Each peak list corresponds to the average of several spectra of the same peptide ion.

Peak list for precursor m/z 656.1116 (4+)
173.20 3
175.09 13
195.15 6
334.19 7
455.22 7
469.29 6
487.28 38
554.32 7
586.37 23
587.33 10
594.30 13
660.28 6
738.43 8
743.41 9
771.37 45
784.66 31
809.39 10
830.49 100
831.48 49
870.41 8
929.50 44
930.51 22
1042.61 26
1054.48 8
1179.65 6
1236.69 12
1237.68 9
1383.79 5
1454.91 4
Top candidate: M(ox)HLLM(ox)LPWLAFGHIVPFVQLAR (0.95)
Modifications: oxidation on M1 and oxidation on M5
Molecular formula: C126H193N31O26S2
Calculated mass: 2620.4174 Da
Share of listed intensity explained: 84%
Cleavages seen: 12 of 21
Residues whose order the peaks leave open: M1-L6, P7-W8, P16-F17, Q19-A21
Fragment assignments:
173.20 3 ?
175.09 13 y1
195.15 6 ?
334.19 7 ?
455.22 7 ?
469.29 6 y4-H2O
487.28 38 y4
554.32 7 ?
586.37 23 y5
587.33 10 y5 iso1
594.30 13 ?
660.28 6 ?
738.43 8 ?
743.41 9 a6
771.37 45 b6
784.66 31 y14++
809.39 10 ?
830.49 100 y7
831.48 49 y7 iso1
870.41 8 ?
929.50 44 y8
930.51 22 y8 iso1
1042.61 26 y9
1054.48 8 b8
1179.65 6 y10
1236.69 12 y11
1237.68 9 ?
1383.79 5 y12
1454.91 4 y13

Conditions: The origin of the sample is Zea mays. The fragmentation method was HCD. The fragment scans are low resolution (about ±0.5 m/z).